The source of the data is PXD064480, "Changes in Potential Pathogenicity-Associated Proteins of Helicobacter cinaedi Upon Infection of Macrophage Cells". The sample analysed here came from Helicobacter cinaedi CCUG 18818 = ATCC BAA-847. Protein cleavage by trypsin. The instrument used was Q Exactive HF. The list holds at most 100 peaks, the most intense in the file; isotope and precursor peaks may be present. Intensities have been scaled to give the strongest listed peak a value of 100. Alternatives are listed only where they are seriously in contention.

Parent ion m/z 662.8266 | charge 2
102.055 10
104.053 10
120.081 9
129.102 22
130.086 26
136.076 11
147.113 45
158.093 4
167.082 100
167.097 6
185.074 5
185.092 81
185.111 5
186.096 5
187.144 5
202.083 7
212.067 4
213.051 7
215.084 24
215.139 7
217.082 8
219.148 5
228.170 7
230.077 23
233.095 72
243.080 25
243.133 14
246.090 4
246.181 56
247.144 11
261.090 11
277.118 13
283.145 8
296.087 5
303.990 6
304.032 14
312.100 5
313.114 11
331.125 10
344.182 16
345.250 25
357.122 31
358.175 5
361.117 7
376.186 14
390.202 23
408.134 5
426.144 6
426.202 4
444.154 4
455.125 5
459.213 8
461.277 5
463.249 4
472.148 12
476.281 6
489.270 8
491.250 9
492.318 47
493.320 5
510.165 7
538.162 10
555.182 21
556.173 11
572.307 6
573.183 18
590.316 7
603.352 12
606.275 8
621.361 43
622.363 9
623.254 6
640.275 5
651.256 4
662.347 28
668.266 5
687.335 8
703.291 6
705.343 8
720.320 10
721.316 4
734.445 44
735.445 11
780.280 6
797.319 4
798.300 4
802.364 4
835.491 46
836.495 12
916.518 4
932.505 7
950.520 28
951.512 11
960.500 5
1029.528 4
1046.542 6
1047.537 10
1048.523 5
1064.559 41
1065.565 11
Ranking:
1. EMNDTLEFVVK, 99%
Elemental formula: C58H93N13O20S | Mass error: +0.4 ppm | Matched intensity: 61% | Backbone bonds with an ion: 9 of 10 | Neutral mass: 1323.639 Da
Peak labels: y1 147.11, y2 246.18, y3 345.25, y4 492.32, y5 621.36, y6 734.45, y7 835.49, y8 950.52, y9 1064.56, b2 261.09, y1-H2O 129.10, y1-NH3 130.09, y2-H2O 228.17, y5-H2O 603.35, y8-H2O 932.51, y9-NH3 1047.54, b2-H2O 243.08, b3-H2O 357.12, b4-H2O 472.15, a1 102.06, a2 233.10, TL-CO internal 187.14, ND-CO internal 202.08, TL internal 215.14, DT internal 217.08, FV-CO internal 219.15, ND internal 230.08, LE internal 243.13, MN internal 246.09, FV internal 247.14, EF internal 277.12, NDT-H2O internal 313.11, NDT internal 331.13, TLE internal 344.18, EFV-H2O internal 358.18, MND internal 361.12, EFV internal 376.19, LEF internal 390.20, LEFV internal 489.27, TLEF internal 491.25, Imm-M 104.05, Imm-F 120.08, y4 isotope 493.32, y5 isotope 622.36, y6 isotope 735.45, y7 isotope 836.50, y9 isotope 1065.57